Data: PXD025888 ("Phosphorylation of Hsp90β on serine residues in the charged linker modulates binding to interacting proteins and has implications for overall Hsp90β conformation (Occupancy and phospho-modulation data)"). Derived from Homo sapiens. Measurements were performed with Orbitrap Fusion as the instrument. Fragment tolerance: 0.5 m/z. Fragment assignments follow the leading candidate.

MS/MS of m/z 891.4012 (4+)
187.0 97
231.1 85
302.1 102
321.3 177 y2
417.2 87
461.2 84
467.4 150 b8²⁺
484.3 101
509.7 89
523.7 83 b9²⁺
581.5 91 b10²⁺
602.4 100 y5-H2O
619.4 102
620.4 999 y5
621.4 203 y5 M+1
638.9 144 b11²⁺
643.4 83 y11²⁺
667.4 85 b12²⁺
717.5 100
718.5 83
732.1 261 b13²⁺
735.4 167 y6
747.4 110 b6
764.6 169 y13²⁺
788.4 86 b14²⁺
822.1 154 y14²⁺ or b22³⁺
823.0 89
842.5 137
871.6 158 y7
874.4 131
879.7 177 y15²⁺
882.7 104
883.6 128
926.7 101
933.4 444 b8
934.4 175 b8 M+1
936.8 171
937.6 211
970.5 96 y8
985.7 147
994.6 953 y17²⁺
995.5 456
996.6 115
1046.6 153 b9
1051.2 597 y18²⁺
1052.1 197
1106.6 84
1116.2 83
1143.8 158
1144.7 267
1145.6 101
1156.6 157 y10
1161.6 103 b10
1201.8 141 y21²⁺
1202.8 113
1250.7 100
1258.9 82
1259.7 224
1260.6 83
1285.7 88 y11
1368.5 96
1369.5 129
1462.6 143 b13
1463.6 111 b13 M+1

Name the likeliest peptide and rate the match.
K(+8.01)K(+8.01)EDDDGEIDDGEIDDDDLEEGEVK(+8.01)DPSDR(+10.01)K(+8.01)
Match confidence: near certain
Competing matches: none close

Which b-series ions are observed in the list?
b6, b8, b9, b10, b11, b12, b13 and b14.